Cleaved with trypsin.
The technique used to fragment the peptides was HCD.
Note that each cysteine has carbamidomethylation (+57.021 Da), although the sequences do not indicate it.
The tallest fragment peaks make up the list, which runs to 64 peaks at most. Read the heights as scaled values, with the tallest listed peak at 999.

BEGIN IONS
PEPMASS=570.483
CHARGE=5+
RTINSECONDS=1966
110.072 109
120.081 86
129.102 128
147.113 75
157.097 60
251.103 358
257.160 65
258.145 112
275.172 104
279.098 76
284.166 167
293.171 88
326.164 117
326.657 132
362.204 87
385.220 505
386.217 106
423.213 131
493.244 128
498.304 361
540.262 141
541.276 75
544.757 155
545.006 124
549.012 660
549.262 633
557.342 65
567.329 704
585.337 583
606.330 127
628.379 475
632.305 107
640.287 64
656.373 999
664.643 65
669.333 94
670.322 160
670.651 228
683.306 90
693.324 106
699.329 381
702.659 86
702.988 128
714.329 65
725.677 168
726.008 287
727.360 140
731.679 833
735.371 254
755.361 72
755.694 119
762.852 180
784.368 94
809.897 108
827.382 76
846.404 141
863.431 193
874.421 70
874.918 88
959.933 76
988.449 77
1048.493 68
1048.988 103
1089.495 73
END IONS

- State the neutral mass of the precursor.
  2847.379 Da [(m/z − 1.00728) × 5].

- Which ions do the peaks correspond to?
    147.113 y1
  275.172 y2
  541.276 y4
  669.333 y5
  988.449 y8
  1089.495 y9
  809.897 y13^2
  540.262 y13^3
  874.421 y14^2
  632.305 y15^3
  670.322 y16^3
  1048.493 y17^2
  699.329 y17^3
  731.679 y18^3
  755.361 y19^3
  385.220 b3
  498.304 b4
  585.337 b5
  293.171 b5^2
  656.373 b6
  727.360 b19^3
  129.102 y1-H2O
  257.160 y2-H2O
  258.145 y2-NH3
  326.164 y5-H2O^2
  326.657 y5-NH3^2
  120.081 b2-NH3^2
  567.329 b5-H2O
  284.166 b5-H2O^2
  557.342 a5
  628.379 a6
  423.213 int. EHR
  110.072 imm H
  670.651 y16^3 M+1
  755.694 y19^3 M+1
  874.918 y14^2 M+1
  1048.988 y17^2 M+1

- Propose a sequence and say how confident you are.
  #1 RVEISAPSNFEHRVHTGFDQHEQK | firm, 99%

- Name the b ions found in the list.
  b3, b4, b5, b6 and b19.

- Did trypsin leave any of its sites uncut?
  No cut occurred after R1 and R13, so the count is 2.

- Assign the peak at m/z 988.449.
  At m/z 988.449 the ion is y8, which denotes the last 8 residues (GFDQHEQK), charge 1+.